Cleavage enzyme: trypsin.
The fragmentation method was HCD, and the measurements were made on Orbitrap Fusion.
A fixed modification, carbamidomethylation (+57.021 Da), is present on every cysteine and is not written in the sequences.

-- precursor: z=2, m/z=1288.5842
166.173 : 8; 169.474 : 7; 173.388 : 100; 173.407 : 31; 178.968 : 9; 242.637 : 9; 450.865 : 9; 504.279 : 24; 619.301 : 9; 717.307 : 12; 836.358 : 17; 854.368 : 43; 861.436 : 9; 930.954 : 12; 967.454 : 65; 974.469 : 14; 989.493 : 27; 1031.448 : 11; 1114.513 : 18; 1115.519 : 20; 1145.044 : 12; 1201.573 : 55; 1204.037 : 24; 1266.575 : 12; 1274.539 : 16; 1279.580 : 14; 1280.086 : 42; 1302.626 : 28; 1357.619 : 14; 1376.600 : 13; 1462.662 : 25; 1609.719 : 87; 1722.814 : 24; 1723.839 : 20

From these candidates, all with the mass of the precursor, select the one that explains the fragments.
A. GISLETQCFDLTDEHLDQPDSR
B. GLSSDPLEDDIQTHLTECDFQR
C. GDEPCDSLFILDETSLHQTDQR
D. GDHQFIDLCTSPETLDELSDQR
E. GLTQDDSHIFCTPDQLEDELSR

The answer is GLTQDDSHIFCTPDQLEDELSR, option E. Count the b and y ions that match: 3 for A, 1 for B, 0 for C, 2 for D and 15 for E.

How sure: very strong, 99%
Ions assigned: 504.279 = y4, 619.301 = y5, 717.307 = b7, 836.358 = b8-H2O, 854.368 = b8, 861.436 = y7, 967.454 = b9, 989.493 = y8, 1031.448 = y17++, 1114.513 = b10, 1115.519 = b10 13C, 1201.573 = y10, 1274.539 = b11, 1279.580 = p-H2O++, 1280.086 = p-NH3++, 1302.626 = y11, 1462.662 = y12, 1609.719 = y13, 1722.814 = y14